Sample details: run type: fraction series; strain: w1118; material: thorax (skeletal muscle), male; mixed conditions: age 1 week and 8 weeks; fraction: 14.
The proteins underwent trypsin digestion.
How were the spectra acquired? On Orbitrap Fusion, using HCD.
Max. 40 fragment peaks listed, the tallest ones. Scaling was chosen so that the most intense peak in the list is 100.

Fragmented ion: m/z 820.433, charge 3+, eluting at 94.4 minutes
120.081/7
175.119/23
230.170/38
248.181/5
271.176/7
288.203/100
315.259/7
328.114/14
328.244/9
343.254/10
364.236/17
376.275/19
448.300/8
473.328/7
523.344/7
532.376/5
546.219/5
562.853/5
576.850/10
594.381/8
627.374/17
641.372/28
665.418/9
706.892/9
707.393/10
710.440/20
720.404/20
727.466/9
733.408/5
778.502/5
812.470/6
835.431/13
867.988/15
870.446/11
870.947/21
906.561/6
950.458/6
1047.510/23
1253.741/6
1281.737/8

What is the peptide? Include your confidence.
[TMT6plex]-IIRDPVTQEMPDDFAVDIR
Posterior probability: 0.99

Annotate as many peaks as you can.
120.081 [imm F]; 175.119 [y1]; 230.170 [intact tag]; 271.176 [y2-NH3]; 288.203 [y2]; 315.259 [a1]; 328.114 [internal PDD]; 343.254 [b1]; 364.236 [b4(2+)]; 546.219 [internal PDDFA]; 576.850 [b8(2+)]; 641.372 [b9(2+)]; 706.892 [b10(2+)]; 707.393 [b10(2+) M+1]; 710.440 [b4-NH3]; 720.404 [y6]; 727.466 [b4]; 835.431 [y7]; 870.446 [b13(2+)]; 870.947 [b13(2+) M+1]; 906.561 [b6-NH3]; 950.458 [y8]; 1047.510 [y9]; 1253.741 [a9]; 1281.737 [b9]

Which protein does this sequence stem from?
Probable cytochrome P450 12e1, mitochondrial (Cyp12e1, Q9VGZ0), residues 180 to 198.

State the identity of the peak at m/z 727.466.
m/z 727.466: b4, the first 4 residues (IIRD), charge 1+.